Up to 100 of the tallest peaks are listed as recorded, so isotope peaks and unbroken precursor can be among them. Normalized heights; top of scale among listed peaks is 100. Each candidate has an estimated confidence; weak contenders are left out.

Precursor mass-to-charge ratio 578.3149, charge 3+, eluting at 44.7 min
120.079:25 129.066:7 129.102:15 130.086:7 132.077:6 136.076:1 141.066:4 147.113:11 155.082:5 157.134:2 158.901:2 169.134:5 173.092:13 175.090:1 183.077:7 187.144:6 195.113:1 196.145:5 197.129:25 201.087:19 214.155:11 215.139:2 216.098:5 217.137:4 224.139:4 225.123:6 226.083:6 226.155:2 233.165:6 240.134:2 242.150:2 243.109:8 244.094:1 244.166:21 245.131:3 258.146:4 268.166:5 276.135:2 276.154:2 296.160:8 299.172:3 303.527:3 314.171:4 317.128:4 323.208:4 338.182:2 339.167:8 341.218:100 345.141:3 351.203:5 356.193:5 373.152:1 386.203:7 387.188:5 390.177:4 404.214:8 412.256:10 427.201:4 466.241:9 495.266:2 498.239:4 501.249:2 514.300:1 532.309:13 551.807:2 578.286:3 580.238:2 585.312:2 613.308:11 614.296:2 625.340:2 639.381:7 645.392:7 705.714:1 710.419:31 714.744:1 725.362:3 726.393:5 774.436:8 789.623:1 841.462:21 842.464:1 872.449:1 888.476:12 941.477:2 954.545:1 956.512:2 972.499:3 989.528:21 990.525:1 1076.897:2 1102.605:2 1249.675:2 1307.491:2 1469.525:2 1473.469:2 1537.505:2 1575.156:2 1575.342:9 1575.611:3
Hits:
* QLNQFLTNEIKQEK - 0.99
Calculated monoisotopic mass: 1731.9155 Da | Error: +4.2 ppm | Explained intensity: 35% | Bonds covered: 12 of 13 | Source protein: Complement component 1 Q subcomponent-binding protein, mitochondrial (A0A5K4FBN8) | Species: Schistosoma mansoni | Precursor neutral mass: 1731.923 Da | Order taken from the database: Q1-L2
Fragment annotation:
147.113,y1
276.154,y2
404.214,y3
532.309,y4
645.392,y5
774.436,y6
888.476,y7
989.528,y8
495.266,y8++
1102.605,y9
551.807,y9++
1249.675,y10
625.340,y10++
242.150,b2
356.193,b3
129.102,y1-H2O
130.086,y1-NH3
258.146,y2-H2O
386.203,y3-H2O
387.188,y3-NH3
514.300,y4-H2O
972.499,y8-NH3
224.139,b2-H2O
225.123,b2-NH3
338.182,b3-H2O
339.167,b3-NH3
466.241,b4-H2O
613.308,b5-H2O
614.296,b5-NH3
726.393,b6-H2O
941.477,b8-H2O
214.155,a2
345.141,int TNE
390.177,int NQF
120.079,imm. F
990.525,y8 isotope

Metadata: Material from Schistosoma mansoni was analysed. Sample details: material: esophageal fragment; time: adult, 45 days after mouse infection. Digestion enzyme: trypsin.